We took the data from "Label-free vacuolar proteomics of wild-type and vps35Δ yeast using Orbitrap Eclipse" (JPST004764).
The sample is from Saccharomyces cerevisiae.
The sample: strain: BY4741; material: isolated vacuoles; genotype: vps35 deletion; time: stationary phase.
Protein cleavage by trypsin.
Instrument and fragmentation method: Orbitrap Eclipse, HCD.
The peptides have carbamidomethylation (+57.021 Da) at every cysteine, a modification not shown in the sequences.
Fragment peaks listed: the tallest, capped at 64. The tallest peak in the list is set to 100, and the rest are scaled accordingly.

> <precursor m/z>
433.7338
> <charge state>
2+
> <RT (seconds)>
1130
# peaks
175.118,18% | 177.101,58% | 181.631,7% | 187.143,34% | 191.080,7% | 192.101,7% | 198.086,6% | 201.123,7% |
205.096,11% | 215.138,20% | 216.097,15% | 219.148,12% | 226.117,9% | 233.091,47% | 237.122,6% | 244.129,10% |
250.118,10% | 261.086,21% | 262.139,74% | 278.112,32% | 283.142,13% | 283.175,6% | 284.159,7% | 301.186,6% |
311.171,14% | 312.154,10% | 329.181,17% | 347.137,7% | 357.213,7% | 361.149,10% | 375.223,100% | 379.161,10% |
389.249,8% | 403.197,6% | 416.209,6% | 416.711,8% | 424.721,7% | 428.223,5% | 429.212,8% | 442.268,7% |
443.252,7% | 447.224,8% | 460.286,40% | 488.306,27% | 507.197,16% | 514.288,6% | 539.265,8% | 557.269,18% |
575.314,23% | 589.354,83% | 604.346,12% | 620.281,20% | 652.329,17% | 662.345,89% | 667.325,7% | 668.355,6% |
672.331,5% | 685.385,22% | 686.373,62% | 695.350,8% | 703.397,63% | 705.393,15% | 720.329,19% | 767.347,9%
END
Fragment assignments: 262.139 y2+ +DK, 375.223 y3+ +L, 488.306 y4+ +I, 589.354 y5+ +T, 703.397 y6+ +N, 278.112 b2+ +YN, 379.161 b3+ +T, 244.129 y2-H2O+, 357.213 y3-H2O+, 685.385 y6-H2O+, 686.373 y6-NH3+, 261.086 b2-NH3+, 361.149 b3-H2O+, 250.118 a2+, 187.143 int TI-CO, 198.086 int NT-H2O, 215.138 int TI, 216.097 int NT, 311.171 int NTI-H2O, 329.181 int NTI, 442.268 int NTIL, 443.252 int TILD
Rank 1: YNTILDK
Confidence: 99%
Next best: -
Mods: none | Theoretical neutral mass: 865.4545 Da | Explained intensity: 51% | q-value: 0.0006 | From protein: Syntaxin-8 (SYN8, P31377) | Residues: 63-69 | Residues whose order the peaks leave open: D6-K7